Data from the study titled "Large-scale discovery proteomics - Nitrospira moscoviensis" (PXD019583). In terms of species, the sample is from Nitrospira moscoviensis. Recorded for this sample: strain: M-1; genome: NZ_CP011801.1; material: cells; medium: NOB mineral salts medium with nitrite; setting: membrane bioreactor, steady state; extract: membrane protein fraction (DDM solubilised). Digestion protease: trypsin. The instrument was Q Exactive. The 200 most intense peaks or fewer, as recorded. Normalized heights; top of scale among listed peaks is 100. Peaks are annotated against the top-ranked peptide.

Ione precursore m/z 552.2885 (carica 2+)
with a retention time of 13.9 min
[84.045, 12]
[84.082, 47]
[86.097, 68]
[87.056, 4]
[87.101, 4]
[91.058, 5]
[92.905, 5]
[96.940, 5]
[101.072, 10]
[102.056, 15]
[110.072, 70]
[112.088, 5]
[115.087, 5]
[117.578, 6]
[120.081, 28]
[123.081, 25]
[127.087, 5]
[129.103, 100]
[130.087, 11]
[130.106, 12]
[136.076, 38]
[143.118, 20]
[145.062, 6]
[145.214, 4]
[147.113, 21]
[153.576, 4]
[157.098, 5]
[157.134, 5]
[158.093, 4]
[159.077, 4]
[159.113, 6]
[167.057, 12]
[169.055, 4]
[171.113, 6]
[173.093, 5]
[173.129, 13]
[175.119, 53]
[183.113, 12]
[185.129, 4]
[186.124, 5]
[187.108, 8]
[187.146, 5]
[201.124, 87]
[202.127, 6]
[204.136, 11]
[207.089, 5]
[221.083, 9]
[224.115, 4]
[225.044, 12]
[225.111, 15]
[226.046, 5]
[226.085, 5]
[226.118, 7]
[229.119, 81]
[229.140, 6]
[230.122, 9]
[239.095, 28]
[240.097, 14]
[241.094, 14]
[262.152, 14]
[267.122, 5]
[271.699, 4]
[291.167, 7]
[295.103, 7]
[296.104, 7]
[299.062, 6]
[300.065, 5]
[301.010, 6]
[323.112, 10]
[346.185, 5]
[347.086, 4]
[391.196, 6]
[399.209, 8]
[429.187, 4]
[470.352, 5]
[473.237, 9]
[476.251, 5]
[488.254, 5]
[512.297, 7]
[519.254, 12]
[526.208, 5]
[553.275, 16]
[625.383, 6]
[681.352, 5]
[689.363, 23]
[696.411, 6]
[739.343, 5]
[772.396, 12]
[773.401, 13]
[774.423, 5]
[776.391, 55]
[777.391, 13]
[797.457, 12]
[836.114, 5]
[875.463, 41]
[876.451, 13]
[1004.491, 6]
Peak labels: 175.119 y1 | 391.196 y3 | 519.254 y4 | 689.363 y6 | 776.391 y7 | 875.463 y8 | 229.119 b2 | 158.093 y1-NH3 | 201.124 a2 | 84.045 Imm-E-H2O | 86.097 Imm-L/I | 101.072 Imm-Q | 102.056 Imm-E | 112.088 Imm-R-NH3 | 87.101 Imm-L/I isotope | 202.127 a2 isotope | 230.122 b2 isotope | 777.391 y7 isotope
Peptide: VEVSGLQTDR (firm)
Elemental formula: C45H78N14O18 | Mass error: +0.5 ppm | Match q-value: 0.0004 | Source protein: Uncharacterized protein (NITMOv2_2506, A0A0K2GDK2) | Position in protein: 78-87 | Neutral mass: 1102.562 Da | Order taken from the database: V1-E2, G5-L6, T8-D9